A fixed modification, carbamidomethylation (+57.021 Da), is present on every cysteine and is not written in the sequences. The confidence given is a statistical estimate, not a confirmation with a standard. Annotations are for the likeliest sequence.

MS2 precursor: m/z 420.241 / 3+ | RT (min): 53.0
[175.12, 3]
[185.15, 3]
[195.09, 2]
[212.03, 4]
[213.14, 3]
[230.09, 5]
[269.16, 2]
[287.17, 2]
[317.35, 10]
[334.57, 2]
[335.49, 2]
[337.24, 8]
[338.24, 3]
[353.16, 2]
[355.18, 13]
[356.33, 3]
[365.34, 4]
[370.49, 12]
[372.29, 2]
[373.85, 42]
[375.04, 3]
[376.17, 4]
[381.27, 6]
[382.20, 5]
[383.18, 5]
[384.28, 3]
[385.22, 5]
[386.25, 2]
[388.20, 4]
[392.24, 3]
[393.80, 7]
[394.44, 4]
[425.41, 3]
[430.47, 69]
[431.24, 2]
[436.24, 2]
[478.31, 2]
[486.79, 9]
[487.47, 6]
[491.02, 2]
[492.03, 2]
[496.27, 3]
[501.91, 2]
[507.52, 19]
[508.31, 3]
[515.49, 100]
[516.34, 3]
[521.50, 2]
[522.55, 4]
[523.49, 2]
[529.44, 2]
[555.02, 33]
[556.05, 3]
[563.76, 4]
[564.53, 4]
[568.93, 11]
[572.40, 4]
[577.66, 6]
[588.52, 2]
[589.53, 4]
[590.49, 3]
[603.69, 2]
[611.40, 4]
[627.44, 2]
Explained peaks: b2+ 230.09, b3+ 287.17, y5++ 317.35, y6++ 373.85, y7++ 430.47, y8++ 486.79, b9++ 507.52, y9++ 515.49
Proposed sequence: DNGLLLHIHRA
Estimated confidence: near certain, 99%
Elemental formula: C55H91N19O15 | Theoretical neutral mass: 1257.6942 Da | Matched intensity: 52% | Bond coverage: 6 of 10 | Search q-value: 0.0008 | Protein: Ribulose bisphosphate carboxylase large chain (rbcL, O03042) | Observed mass: 1257.701 Da | Termini: one end was not made by the enzyme | Order not shown by the fragments: D1-N2, H7-H9, R10-A11

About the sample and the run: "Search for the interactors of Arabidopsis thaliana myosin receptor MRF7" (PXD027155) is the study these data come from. Source organism: Arabidopsis thaliana. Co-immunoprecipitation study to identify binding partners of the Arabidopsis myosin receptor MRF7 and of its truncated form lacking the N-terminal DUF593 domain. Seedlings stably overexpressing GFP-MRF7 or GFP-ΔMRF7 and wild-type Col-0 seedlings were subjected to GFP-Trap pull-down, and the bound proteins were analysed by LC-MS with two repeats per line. Sample conditions: strain: Col-0; material: whole seedlings; genotype: overexpression of GFP-ΔMRF7 (lacking DUF593); treatment: GFP-Trap pull-down; time: 2 weeks; medium: half-strength MS agar; extract: GFP-Trap co-immunoprecipitate, in-gel trypsin digest. Enzymatic digestion was performed using trypsin. Which instrument and fragmentation? LTQ Orbitrap Velos and CID. Low-resolution MS/MS; allow 0.5 m/z on fragment masses.